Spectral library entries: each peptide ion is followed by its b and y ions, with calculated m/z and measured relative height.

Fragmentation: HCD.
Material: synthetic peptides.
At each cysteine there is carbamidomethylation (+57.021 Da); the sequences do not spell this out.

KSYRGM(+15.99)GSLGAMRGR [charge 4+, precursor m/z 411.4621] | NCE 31
#1 m/z=130.0854 i=10 ion=y3 3+
#2 m/z=175.1190 i=75 ion=y1
#3 m/z=194.6244 i=9 ion=y3 2+
#4 m/z=232.1404 i=21 ion=y2
#5 m/z=324.1739 i=26 ion=y6 2+
#6 m/z=380.7160 i=31 ion=y7 2+
#7 m/z=422.2169 i=16 ion=y12 3+
#8 m/z=424.2320 i=25 ion=y8 2+
#9 m/z=452.7427 i=54 ion=y9 2+
#10 m/z=476.5713 i=135 ion=y13 3+
#11 m/z=505.5820 i=999 ion=y14 3+
#12 m/z=554.7711 i=42 ion=y11 2+
#13 m/z=592.3202 i=46 ion=b5
#14 m/z=647.3406 i=14 ion=y6

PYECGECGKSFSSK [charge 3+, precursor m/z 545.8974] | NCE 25
#1 m/z=147.1128 i=62 ion=y1
#2 m/z=234.1448 i=41 ion=y2
#3 m/z=261.1234 i=245 ion=b2
#4 m/z=321.1768 i=37 ion=y3
#5 m/z=342.1898 i=4 ion=y6 2+
#6 m/z=370.7005 i=17 ion=y7 2+
#7 m/z=390.1660 i=95 ion=b3
#8 m/z=450.7158 i=145 ion=y8 2+
#9 m/z=468.2453 i=22 ion=y4
#10 m/z=515.2371 i=11 ion=y9 2+
#11 m/z=543.7479 i=123 ion=y10 2+
#12 m/z=550.1966 i=48 ion=b4
#13 m/z=555.2773 i=110 ion=y5
#14 m/z=584.7235 i=12 ion=b10 2+
#15 m/z=607.2181 i=23 ion=b5
#16 m/z=623.7632 i=359 ion=y11 2+
#17 m/z=658.2578 i=8 ion=b11 2+
#18 m/z=683.3723 i=16 ion=y6
#19 m/z=688.2845 i=999 ion=y12 2+
#20 m/z=701.7737 i=11 ion=b12 2+
#21 m/z=736.2607 i=71 ion=b6
#22 m/z=740.3937 i=57 ion=y7
#23 m/z=745.2897 i=28 ion=b13 2+
#24 m/z=769.8162 i=925 ion=y13 2+
#25 m/z=896.2913 i=14 ion=b7
#26 m/z=900.4244 i=49 ion=y8
#27 m/z=953.3128 i=16 ion=b8
#28 m/z=1029.4669 i=5 ion=y9
#29 m/z=1086.4884 i=30 ion=y10
#30 m/z=1246.5190 i=12 ion=y11

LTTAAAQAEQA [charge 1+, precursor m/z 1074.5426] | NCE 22
#1 m/z=218.1135 i=55 ion=y2
#2 m/z=347.1561 i=39 ion=y3
#3 m/z=387.2238 i=44 ion=b4
#4 m/z=418.1932 i=56 ion=y4
#5 m/z=458.2609 i=169 ion=b5
#6 m/z=529.2980 i=300 ion=b6
#7 m/z=546.2518 i=548 ion=y5
#8 m/z=617.2889 i=410 ion=y6
#9 m/z=657.3566 i=871 ion=b7
#10 m/z=688.3260 i=255 ion=y7
#11 m/z=728.3937 i=999 ion=b8
#12 m/z=759.3632 i=126 ion=y8
#13 m/z=857.4363 i=942 ion=b9
#14 m/z=860.4108 i=157 ion=y9
#15 m/z=961.4585 i=11 ion=y10
#16 m/z=985.4949 i=949 ion=b10

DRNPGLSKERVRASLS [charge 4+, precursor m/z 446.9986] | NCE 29
#1 m/z=106.0499 i=163 ion=y1
#2 m/z=242.1192 i=11 ion=b4 2+
#3 m/z=270.6299 i=104 ion=b5 2+
#4 m/z=272.1353 i=45 ion=b2
#5 m/z=327.1719 i=18 ion=b6 2+
#6 m/z=378.2193 i=32 ion=y10 3+
#7 m/z=385.2073 i=11 ion=b10 3+
#8 m/z=386.1783 i=579 ion=b3
#9 m/z=394.7405 i=18 ion=y7 2+
#10 m/z=415.9140 i=44 ion=y11 3+
#11 m/z=459.2618 i=28 ion=y8 2+
#12 m/z=467.2720 i=314 ion=y13 3+
#13 m/z=522.9535 i=19 ion=b14 3+
#14 m/z=523.3093 i=151 ion=y9 2+
#15 m/z=540.2525 i=365 ion=b5
#16 m/z=560.6482 i=91 ion=b15 3+
#17 m/z=566.8253 i=999 ion=y10 2+
#18 m/z=623.3673 i=625 ion=y11 2+
#19 m/z=651.8781 i=304 ion=y12 2+
#20 m/z=653.3365 i=45 ion=b6
#21 m/z=700.4044 i=17 ion=y13 2+

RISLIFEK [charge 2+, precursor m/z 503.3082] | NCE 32
#1 m/z=147.1128 i=742 ion=y1
#2 m/z=270.1924 i=14 ion=b2
#3 m/z=276.1554 i=279 ion=y2
#4 m/z=292.2000 i=12 ion=b5 2+
#5 m/z=357.2245 i=28 ion=b3
#6 m/z=365.7342 i=14 ion=b6 2+
#7 m/z=423.2238 i=269 ion=y3
#8 m/z=470.3085 i=325 ion=b4
#9 m/z=536.3079 i=39 ion=y4
#10 m/z=583.3926 i=999 ion=b5
#11 m/z=649.3920 i=9 ion=y5
#12 m/z=730.4610 i=707 ion=b6
#13 m/z=736.4240 i=29 ion=y6
#14 m/z=849.5081 i=21 ion=y7
#15 m/z=859.5036 i=666 ion=b7

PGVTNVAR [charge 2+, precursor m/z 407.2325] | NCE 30
#1 m/z=155.0815 i=497 ion=b2
#2 m/z=175.1190 i=145 ion=y1
#3 m/z=246.1561 i=59 ion=y2
#4 m/z=254.1499 i=122 ion=b3
#5 m/z=345.2245 i=47 ion=y3
#6 m/z=355.1976 i=25 ion=b4
#7 m/z=459.2674 i=146 ion=y4
#8 m/z=560.3151 i=574 ion=y5
#9 m/z=568.3090 i=24 ion=b6
#10 m/z=659.3835 i=288 ion=y6
#11 m/z=716.4050 i=999 ion=y7